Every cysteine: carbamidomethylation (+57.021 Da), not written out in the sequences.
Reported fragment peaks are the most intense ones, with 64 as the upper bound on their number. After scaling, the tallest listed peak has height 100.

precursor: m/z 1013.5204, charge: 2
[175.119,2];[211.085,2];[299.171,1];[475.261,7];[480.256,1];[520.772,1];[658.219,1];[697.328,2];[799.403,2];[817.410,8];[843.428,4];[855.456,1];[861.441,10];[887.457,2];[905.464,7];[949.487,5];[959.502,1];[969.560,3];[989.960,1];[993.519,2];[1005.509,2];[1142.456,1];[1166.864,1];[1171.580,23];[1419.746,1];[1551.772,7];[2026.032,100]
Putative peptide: GIQLQVTDPDRNVDTAQR (90%)
Mods: none | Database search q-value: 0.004 | From protein: Uncharacterized protein (NVIE_016740, A0A060HS03) | Residues: 344-361 | Protein's organism: Nitrososphaera viennensis | Observed mass: 2025.026 Da | Termini: one end was not made by the enzyme | Residues the ladder does not order: G1-Q3, L4-D8, P9-D10, R11-D14, T15-Q17
Annotated peaks: y1 (175.119), y4 (475.261), y8 (959.502), y10 (1171.580), b3 (299.171), b8 (855.456), b14 (1551.772), prec (2026.032), internal PDRNVD (697.328)

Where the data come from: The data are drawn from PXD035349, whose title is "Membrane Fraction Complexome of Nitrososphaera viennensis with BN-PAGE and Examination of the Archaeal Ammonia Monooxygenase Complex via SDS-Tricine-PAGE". Biological source: Nitrososphaera viennensis EN76. Sample details: strain: EN76; material: membrane fraction; medium: freshwater medium with ammonium chloride and pyruvate; setting: continuous bioreactor culture; extract: n-dodecyl-beta-D-maltoside solubilised membrane proteins, gel bands. The proteins had been digested by trypsin. Acquisition was done on Q Exactive HF. Multiply charged fragments may be listed at their singly charged m/z, since the data were charge-deconvoluted.